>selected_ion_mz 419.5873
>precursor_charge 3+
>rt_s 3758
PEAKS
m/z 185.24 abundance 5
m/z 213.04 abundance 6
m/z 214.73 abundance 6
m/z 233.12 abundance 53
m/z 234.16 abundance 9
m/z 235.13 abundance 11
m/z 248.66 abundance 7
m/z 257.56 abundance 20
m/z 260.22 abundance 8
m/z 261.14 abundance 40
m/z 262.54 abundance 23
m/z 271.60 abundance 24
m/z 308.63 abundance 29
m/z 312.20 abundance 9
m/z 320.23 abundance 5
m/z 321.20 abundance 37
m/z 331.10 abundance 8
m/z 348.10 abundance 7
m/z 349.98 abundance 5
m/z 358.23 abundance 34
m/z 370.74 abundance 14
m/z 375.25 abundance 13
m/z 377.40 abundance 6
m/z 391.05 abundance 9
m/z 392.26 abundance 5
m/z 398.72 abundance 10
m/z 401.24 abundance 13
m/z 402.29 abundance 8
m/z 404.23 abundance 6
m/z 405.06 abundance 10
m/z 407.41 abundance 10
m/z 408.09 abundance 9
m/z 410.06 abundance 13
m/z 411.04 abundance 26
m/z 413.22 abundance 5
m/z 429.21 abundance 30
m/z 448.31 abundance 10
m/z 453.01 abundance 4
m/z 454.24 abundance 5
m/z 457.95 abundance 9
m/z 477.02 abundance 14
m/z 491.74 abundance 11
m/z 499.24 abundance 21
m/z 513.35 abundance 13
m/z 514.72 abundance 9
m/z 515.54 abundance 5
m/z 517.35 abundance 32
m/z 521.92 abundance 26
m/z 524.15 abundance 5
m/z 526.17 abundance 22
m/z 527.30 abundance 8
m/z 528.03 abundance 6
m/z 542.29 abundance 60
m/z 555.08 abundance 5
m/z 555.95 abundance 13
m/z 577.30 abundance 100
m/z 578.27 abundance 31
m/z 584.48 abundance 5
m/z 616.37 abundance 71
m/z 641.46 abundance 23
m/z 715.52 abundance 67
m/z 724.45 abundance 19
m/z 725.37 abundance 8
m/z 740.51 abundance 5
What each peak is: y2 260.22, b5^2 271.60, y5^2 308.63, b6-H2O^2 312.20, b6^2 321.20, y3 331.10, y6^2 358.23, b7^2 370.74, a4 401.24, b4 429.21, b9^2 or y4-H2O 499.24, y4 517.35, b5 542.29, b10^2 555.95, y5 616.37, b6 641.46, y6 715.52, b7 740.51
Proposed peptides:
- RGQSLVVWAIK | confident, 99%
Modified residues: none
Chemical formula: C58H97N17O14
Matched intensity: 44%
Backbone bonds with an ion: 7 of 10
Source protein: Glutamate synthase, small subunit (gltD, A0A0H3K6D0)
Species: Staphylococcus aureus
Measured neutral mass: 1255.740 Da
Stretches of unproven order: R1-S4

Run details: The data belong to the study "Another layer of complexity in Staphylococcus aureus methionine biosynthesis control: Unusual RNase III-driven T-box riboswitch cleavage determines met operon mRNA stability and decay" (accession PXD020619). Sample origin: Staphylococcus aureus subsp. aureus str. Newman. Recorded for this sample: strain: Newman; material: cells; medium: chemically defined medium without methionine; treatment: methionine addition after methionine deprivation; dose: 10 mM methionine; time: 60 min after methionine addition; method: Orbitrap Elite, label-free. Enzymatic digestion was performed using trypsin. Fragment ions were generated by CID. Low-resolution MS/MS; allow 0.5 m/z on fragment masses.